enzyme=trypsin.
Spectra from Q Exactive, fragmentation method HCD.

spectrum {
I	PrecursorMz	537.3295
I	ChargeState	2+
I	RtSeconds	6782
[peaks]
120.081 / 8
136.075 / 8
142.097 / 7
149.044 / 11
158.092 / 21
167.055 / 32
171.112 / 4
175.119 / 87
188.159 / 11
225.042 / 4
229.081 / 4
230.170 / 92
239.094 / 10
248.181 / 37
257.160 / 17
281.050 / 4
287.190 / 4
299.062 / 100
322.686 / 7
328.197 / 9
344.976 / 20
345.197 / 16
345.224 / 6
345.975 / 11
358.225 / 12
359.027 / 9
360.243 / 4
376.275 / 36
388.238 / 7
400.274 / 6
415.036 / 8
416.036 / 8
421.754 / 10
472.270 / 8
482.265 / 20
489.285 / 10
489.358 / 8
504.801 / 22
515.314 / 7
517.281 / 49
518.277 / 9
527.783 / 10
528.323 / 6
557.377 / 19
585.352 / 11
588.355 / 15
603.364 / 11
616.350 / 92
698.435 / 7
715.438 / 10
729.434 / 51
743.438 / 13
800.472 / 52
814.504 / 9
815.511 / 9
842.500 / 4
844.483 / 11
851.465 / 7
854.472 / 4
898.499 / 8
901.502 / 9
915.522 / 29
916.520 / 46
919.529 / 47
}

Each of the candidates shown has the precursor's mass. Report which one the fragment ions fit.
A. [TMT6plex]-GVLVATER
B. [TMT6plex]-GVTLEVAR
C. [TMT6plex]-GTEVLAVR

C, sequence [TMT6plex]-GTEVLAVR. Matching b and y ions: 2 for A, 4 for B and 9 for C.

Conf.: 99%
Ion assignments:
175.119	y_1 +R
345.224	y_3 +AV
557.377	y_5 +VL
287.190	b_1 +[TMT6plex]-G
388.238	b_2 +T
517.281	b_3 +E
616.350	b_4 +V
729.434	b_5 +L
800.472	b_6 +A
158.092	y_1-NH3
257.160	y_2-NH3
328.197	y_3-NH3
360.243	a_2
489.285	a_3
588.355	a_4
528.323	parent-H2O++
230.170	intact tag